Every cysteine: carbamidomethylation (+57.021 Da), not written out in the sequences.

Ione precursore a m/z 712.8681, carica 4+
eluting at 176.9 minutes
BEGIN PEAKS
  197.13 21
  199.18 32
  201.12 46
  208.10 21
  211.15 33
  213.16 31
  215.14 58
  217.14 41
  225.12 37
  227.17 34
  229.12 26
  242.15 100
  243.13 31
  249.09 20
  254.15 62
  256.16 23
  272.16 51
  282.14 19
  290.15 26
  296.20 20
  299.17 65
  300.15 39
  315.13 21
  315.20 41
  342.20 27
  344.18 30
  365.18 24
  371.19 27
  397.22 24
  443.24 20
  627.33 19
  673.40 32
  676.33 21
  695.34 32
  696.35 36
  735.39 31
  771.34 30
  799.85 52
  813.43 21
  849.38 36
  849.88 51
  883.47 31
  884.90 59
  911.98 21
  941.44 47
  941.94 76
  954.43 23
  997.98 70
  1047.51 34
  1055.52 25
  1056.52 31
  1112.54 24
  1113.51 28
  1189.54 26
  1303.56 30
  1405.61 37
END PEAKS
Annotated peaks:
m/z 290.15: y2
m/z 695.34: y5
m/z 954.43: y8
m/z 1303.56: y11
m/z 771.34: y13++
m/z 799.85: y14++
m/z 849.38: y15++
m/z 884.90: y16++
m/z 941.44: y17++
m/z 997.98: y18++
m/z 1047.51: y19++
m/z 242.15: b2
m/z 299.17: b3
m/z 225.12: b2-NH3
m/z 282.14: b3-NH3
m/z 254.15: int GIT-H2O
m/z 272.16: int GIT
m/z 342.20: int LEV
m/z 344.18: int TLE
m/z 849.88: y15++ isotope
m/z 941.94: y17++ isotope
Best candidate: LQGITLEVIIAVGHTDSFGSDKYNDR
Est. probability: 0.99
Close rivals: none
Mods: none
Mass error: +1.1 ppm
Organism: Cupriavidus metallidurans
Observed mass: 2847.443 Da

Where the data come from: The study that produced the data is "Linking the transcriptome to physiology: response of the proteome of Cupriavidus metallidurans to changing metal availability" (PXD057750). The sample analysed here came from Cupriavidus metallidurans CH34. Sample conditions: medium: Tris-buffered mineral salt medium with sodium gluconate. The protease here was trypsin. Measured on Orbitrap Exploris 480 (HCD).